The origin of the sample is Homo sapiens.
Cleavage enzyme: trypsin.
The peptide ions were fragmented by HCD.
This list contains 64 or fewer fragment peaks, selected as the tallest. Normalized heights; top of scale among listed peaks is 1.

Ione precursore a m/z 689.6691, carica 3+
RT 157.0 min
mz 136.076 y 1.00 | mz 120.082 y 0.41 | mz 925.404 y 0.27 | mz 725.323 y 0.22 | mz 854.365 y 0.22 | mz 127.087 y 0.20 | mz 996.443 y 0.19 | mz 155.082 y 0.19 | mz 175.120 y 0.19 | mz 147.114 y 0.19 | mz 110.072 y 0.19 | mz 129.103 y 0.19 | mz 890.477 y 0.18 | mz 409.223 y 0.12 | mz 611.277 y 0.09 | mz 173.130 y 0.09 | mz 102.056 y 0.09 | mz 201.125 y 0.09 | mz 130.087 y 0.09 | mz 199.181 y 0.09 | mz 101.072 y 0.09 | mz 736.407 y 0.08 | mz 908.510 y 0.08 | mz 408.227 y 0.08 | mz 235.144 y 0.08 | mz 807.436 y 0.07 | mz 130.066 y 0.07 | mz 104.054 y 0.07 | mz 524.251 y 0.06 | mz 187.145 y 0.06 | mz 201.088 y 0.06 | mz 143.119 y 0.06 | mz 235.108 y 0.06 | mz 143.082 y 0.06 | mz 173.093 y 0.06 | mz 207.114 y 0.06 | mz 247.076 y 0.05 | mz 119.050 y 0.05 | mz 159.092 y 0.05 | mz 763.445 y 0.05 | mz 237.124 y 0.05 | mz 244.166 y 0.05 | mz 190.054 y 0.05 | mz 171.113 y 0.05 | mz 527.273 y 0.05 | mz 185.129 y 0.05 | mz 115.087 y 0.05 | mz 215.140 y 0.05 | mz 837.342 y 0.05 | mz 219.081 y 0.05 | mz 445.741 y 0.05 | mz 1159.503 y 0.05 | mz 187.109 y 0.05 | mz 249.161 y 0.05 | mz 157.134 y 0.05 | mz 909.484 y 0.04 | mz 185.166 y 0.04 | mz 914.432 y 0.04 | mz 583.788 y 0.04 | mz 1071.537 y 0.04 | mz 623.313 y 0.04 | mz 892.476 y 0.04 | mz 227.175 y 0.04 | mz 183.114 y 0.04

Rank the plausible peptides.
GPPGVSGALATYAAENSDSFR
Probability correct: 99%
Lower-ranked matches: none in contention

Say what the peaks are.
102.06 -> imm. E | 115.09 -> internal AA-CO | 120.08 -> imm. F | 127.09 -> a(2) | 136.08 -> imm. Y | 143.08 -> internal AA | 155.08 -> b(2) | 157.13 -> internal AL-CO | 173.09 -> internal AT | 175.12 -> y(1) | 185.13 -> internal AL | 187.11 -> internal VS | 201.09 -> internal AE | 207.11 -> internal YA-CO | 235.11 -> internal YA | 408.23 -> b(5) | 409.22 -> y(3) | 524.25 -> y(4) | 611.28 -> y(5) | 623.31 -> b(8) | 725.32 -> y(6) | 736.41 -> b(9) | 807.44 -> b(10) | 837.34 -> y(7)-NH3 | 854.37 -> y(7) | 890.48 -> b(11)-H2O | 925.40 -> y(8) | 996.44 -> y(9) | 1071.54 -> b(12) | 1159.50 -> y(10)

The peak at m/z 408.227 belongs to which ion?
For m/z 408.227, the assignment is b(5): the first 5 residues (GPPGV), charge 1+.

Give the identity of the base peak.
The ion observed at m/z 136.076 is imm. Y. It represents the immonium ion of tyrosine.

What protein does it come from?
Collagen alpha-1(XVII) chain (COL17A1, Q9UMD9), residues 1227 to 1247.

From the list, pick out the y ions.
y1, y3, y4, y5, y6, y7, y8, y9 and y10.